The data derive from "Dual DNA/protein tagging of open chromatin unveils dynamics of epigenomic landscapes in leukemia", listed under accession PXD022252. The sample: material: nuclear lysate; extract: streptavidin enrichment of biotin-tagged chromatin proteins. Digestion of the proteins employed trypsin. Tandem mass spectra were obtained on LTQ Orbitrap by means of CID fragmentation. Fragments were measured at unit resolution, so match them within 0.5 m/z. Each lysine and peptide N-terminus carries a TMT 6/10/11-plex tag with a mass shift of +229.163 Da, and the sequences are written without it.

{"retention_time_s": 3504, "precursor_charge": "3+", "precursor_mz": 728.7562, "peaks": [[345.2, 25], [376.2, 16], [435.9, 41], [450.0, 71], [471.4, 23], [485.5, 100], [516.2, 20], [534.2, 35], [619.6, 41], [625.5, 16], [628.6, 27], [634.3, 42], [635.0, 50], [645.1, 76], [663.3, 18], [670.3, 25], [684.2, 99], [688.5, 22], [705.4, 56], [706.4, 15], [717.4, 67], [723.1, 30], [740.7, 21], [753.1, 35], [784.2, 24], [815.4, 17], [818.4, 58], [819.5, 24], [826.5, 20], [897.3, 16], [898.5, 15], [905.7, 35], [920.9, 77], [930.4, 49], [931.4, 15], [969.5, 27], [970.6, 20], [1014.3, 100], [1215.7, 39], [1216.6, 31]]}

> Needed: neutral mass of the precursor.
2183.247 Da, where the mass equals 3 times (m/z − 1.00728).

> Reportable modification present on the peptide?
No modifications to list.

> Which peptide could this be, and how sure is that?
DKPVAPSNVLSMAQLR
Conf.: 0.99

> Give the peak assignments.
y6 at 705.4; y7 at 818.4; y9 2+ at 516.2; y11 at 1215.7; y15 2+ at 920.9; b1 at 345.2; b4 2+ at 450.0; b5 at 969.5; b5 2+ at 485.5; b8 2+ at 634.3; b9 2+ at 684.2; b10 2+ at 740.7; b11 2+ at 784.2; b8-H2O 2+ at 625.5; prec-H2O 3+ at 723.1; y6 isotope at 706.4; y7 isotope at 819.5; b5 isotope at 970.6; y11 isotope at 1216.6